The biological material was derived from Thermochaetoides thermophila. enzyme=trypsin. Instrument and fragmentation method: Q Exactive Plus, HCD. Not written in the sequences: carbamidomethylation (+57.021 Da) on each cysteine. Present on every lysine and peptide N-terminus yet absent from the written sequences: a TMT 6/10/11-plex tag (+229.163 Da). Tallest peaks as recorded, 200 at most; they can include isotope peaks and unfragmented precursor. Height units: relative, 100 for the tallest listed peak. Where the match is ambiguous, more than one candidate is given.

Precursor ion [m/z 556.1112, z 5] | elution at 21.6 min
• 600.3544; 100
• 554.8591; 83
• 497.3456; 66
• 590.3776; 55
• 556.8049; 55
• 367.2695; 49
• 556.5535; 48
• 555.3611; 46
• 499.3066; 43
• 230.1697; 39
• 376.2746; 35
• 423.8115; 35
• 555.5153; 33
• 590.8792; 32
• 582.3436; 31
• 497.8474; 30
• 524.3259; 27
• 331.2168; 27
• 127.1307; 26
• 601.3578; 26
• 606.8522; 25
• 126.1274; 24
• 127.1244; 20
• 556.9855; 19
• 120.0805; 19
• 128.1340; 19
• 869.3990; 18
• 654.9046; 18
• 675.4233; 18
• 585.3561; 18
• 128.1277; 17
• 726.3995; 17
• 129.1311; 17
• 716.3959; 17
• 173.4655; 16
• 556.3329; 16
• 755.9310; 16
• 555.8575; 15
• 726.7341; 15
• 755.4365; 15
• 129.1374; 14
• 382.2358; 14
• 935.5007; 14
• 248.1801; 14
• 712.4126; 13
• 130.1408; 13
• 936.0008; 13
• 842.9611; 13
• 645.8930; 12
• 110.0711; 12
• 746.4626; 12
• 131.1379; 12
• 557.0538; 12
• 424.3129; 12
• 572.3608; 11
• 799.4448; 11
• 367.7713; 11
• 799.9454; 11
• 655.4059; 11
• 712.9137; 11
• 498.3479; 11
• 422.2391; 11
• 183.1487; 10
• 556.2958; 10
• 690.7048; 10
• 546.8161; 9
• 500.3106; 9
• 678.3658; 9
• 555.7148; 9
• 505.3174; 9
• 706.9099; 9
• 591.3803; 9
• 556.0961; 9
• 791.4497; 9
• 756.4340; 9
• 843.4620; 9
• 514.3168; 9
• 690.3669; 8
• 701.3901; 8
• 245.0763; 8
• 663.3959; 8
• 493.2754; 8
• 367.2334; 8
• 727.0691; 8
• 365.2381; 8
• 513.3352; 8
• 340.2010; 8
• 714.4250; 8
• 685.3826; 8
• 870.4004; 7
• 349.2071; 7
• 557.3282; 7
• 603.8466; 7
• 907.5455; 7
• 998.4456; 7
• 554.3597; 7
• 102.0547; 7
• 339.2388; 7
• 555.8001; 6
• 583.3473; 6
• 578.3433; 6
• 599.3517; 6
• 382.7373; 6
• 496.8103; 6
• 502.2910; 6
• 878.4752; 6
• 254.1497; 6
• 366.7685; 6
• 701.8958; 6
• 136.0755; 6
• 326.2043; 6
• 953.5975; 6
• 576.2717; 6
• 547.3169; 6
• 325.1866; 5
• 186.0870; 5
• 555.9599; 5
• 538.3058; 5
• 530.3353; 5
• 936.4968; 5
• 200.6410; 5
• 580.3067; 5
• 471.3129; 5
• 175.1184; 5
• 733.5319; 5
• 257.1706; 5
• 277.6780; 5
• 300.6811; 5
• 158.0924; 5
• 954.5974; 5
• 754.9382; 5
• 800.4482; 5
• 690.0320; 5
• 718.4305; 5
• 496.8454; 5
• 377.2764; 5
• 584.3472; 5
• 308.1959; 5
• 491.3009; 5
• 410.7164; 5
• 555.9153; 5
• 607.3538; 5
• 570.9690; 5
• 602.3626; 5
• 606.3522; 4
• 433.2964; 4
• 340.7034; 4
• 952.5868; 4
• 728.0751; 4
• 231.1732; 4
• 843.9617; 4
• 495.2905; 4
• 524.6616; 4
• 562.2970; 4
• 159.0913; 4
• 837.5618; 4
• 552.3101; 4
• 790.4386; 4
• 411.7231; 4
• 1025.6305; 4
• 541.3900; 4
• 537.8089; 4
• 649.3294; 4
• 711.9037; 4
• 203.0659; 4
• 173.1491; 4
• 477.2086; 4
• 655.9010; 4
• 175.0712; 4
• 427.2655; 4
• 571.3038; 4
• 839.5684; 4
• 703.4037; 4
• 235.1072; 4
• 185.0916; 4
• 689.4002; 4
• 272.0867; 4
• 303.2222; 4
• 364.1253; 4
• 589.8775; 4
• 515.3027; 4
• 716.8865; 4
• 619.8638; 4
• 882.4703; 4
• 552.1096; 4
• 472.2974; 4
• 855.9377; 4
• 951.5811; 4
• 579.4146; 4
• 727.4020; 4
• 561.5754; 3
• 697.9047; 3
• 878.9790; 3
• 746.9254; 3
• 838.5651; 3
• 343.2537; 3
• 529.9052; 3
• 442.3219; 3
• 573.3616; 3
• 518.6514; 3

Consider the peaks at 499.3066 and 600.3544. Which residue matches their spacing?
Spacing 101.0478 -> threonine (T), residue mass 101.0477.

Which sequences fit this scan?
* TPATPPINASSSDEADFIKK (prob. 99%)

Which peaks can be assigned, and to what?
mz,ion
102.0547,imm(E)
120.0805,imm(F)
126.1274,reporter
127.1244,reporter
127.1307,reporter
128.1277,reporter
128.1340,reporter
129.1311,reporter
129.1374,reporter
130.1408,reporter
131.1379,reporter
158.0924,int(NA-CO)
175.0712,int(SS)
186.0870,int(NA)
203.0659,int(SD)
230.1697,whole tag
231.1732,whole tag iso1
245.0763,int(DE)
303.2222,a1
308.1959,int(PPI)
325.1866,int(PIN)
331.2168,b1
367.2695,y2 2+
367.7713,y2 2+ iso1
376.2746,y1
377.2764,y1 iso1
422.2391,int(PPIN)
423.8115,y3 2+
424.3129,y3 2+ iso1
471.3129,a3
493.2754,int(PPINA)
497.3456,y4 2+
497.8474,y4 2+ iso1
498.3479,y4 2+ iso2
499.3066,b3
500.3106,b3 iso1
572.3608,a4
573.3616,a4 iso1
580.3067,int(PPINAS)
582.3436,b4-H2O
583.3473,b4-H2O iso1
584.3472,b4-H2O iso2
590.3776,y6 2+
590.8792,y6 2+ iso1
591.3803,y6 2+ iso2
600.3544,b4
601.3578,b4 iso1
602.3626,b4 iso2
645.8930,y7-H2O 2+
654.9046,y7 2+
655.4059,y7 2+ iso1
703.4037,y8-H2O 2+
712.4126,y8 2+
712.9137,y8 2+ iso1
726.3995,y16 3+
726.7341,y16 3+ iso1
727.0691,y16 3+ iso2
727.4020,y16 3+ iso3
733.5319,y2
746.9254,y9-H2O 2+
755.9310,y9 2+
756.4340,y9 2+ iso1
790.4386,y10-H2O 2+
799.4448,y10 2+
799.9454,y10 2+ iso1
800.4482,y10 2+ iso2
842.9611,y11 2+
843.4620,y11 2+ iso1
843.9617,y11 2+ iso2
878.4752,y12 2+
878.9790,y12 2+ iso1
907.5455,b7
935.5007,y13 2+
936.0008,y13 2+ iso1
936.4968,y13 2+ iso2

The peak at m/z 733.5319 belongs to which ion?
m/z 733.5319 represents y2, namely the last 2 residues (KK), charge 1+.

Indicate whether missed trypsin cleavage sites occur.
n = 1; after K19.

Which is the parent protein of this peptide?
ATP synthase subunit K, mitochondrial (CTHT_0036790, G0S7L8, Chaetomium thermophilum), residues 39 to 58.